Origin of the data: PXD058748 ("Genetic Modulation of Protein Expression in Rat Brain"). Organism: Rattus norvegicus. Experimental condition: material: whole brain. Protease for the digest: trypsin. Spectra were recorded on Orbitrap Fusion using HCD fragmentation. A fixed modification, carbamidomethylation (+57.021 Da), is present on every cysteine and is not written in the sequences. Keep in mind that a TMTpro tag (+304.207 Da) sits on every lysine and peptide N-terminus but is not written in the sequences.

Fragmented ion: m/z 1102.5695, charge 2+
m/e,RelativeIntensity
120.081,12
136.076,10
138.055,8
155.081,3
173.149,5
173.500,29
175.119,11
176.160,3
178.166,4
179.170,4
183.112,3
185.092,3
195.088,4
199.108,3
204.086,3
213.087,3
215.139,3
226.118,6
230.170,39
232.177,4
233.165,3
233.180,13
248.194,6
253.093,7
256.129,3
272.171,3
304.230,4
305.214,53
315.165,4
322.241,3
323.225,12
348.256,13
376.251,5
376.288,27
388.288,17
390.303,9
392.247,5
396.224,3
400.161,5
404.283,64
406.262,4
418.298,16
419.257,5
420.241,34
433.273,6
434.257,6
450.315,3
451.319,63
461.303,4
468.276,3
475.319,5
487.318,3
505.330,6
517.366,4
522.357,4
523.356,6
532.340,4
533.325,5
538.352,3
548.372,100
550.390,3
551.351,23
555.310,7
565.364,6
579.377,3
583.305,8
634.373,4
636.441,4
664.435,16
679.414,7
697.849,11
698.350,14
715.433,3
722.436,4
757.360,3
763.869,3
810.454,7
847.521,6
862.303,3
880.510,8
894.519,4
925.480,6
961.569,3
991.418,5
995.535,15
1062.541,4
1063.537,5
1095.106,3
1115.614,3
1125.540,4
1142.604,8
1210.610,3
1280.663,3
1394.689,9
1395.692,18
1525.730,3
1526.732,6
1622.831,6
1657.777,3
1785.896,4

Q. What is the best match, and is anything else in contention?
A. VFITDDFHDMMPK
Confidence: very high

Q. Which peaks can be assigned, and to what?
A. imm. F = 120.081, internal IT = 215.139, internal HD = 253.093, intact tag = 305.214, a1 = 376.288, internal DFH = 400.161, b1 = 404.283, y1 = 451.319, a2 = 523.356, y2 = 548.372, b2 = 551.351, a3 = 636.441, b3 = 664.435, y3 = 679.414, b9^2+ = 697.849, b9^2+ isotope = 698.350, y4 = 810.454, b5 = 880.510, y5 = 925.480, b6 = 995.535, y6 = 1062.541, b7 = 1142.604, b9 = 1394.689, b10 = 1525.730, b10 isotope = 1526.732